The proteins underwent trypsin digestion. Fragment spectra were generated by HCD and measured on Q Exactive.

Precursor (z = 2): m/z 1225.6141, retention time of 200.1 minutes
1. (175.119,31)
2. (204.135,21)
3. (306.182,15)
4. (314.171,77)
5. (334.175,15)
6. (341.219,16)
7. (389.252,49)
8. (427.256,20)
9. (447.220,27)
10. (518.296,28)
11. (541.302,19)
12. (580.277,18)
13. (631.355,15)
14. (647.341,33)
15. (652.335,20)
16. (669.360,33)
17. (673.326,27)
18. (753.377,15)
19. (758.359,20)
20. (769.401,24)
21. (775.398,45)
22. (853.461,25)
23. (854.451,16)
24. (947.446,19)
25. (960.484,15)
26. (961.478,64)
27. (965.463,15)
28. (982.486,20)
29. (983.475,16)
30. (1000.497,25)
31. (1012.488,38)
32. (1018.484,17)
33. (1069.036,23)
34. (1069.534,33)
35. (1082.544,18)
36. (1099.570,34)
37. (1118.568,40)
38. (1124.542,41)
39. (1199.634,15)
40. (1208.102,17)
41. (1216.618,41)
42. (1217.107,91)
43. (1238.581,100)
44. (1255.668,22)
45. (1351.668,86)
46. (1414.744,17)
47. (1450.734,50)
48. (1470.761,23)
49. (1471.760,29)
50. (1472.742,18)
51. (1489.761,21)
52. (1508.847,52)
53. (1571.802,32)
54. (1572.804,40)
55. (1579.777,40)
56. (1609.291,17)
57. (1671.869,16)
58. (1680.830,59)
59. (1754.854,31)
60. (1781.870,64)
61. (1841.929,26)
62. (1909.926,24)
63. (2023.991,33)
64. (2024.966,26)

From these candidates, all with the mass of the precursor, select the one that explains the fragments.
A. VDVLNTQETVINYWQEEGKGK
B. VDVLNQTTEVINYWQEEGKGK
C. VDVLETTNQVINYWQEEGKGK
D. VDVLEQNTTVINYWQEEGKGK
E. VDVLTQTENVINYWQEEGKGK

VDVLNQTTEVINYWQEEGKGK (B).

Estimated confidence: very high, 99%
Matched peaks:
- y2, 204.135
- y4, 389.252
- y5, 518.296
- y6, 647.341
- y7, 775.398
- y8, 961.478
- y9, 1124.542
- y10, 1238.581
- y11, 1351.668
- y12, 1450.734
- y13, 1579.777
- y14, 1680.830
- y15, 1781.870
- y16, 1909.926
- y17, 2023.991
- y17 2+, 1012.488
- y18 2+, 1069.036
- y19 2+, 1118.568
- b3, 314.171
- b4, 427.256
- b5, 541.302
- b6, 669.360
- b9, 1000.497
- b10, 1099.570
- b13, 1489.761
- b6-NH3, 652.335
- b7-NH3, 753.377
- b9-H2O, 982.486
- b9-NH3, 983.475
- b10-NH3, 1082.544
- b13-H2O, 1471.760
- b13-NH3, 1472.742
- precursor-H2O 2+, 1216.618
- precursor-NH3 2+, 1217.107
- y18 2+ isotope, 1069.534